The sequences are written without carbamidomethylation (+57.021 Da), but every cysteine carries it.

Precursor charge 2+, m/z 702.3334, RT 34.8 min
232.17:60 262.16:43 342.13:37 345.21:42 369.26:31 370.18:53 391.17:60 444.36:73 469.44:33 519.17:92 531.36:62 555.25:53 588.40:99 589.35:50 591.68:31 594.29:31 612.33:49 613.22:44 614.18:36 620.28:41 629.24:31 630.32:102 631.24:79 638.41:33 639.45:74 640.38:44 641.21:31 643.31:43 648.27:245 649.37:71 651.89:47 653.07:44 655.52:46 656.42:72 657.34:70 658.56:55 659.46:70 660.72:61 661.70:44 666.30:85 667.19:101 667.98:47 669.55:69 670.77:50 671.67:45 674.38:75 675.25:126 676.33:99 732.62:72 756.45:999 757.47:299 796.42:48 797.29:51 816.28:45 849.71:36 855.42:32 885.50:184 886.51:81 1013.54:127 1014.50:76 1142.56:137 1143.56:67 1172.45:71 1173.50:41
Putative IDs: {"TCEQEPAGSVIGR": 0.99}
Chemical formula: C56H94N18O22S
Precursor mass error: +0.8 ppm
Bonds covered: 11 of 12
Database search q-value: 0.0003
Taxon: Trypanosoma cruzi
Precursor neutral mass: 1402.652 Da
Fragment ions:
- 232.17: y2
- 262.16: b2
- 345.21: y3
- 391.17: b3
- 444.36: y4
- 519.17: b4
- 531.36: y5
- 588.40: y6
- 589.35: y6 iso1
- 620.28: a5
- 630.32: b5-H2O
- 648.27: b5
- 649.37: b5 iso1
- 651.89: y12++
- 659.46: y7
- 756.45: y8
- 757.47: y8 iso1
- 816.28: b7
- 855.42: b8-H2O
- 885.50: y9
- 886.51: y9 iso1
- 1013.54: y10
- 1014.50: y10 iso1
- 1142.56: y11
- 1143.56: y11 iso1
- 1172.45: b11
- 1173.50: b11 iso1

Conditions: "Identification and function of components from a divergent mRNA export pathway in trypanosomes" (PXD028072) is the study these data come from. The sample was prepared from Trypanosoma cruzi Dm28c. Conditions of this sample: strain: Dm28c; treatment: pull-down bait TcSub2. The proteins were cleaved with trypsin. Which instrument? LTQ Orbitrap XL ETD. Fragment tolerance: 0.5 m/z.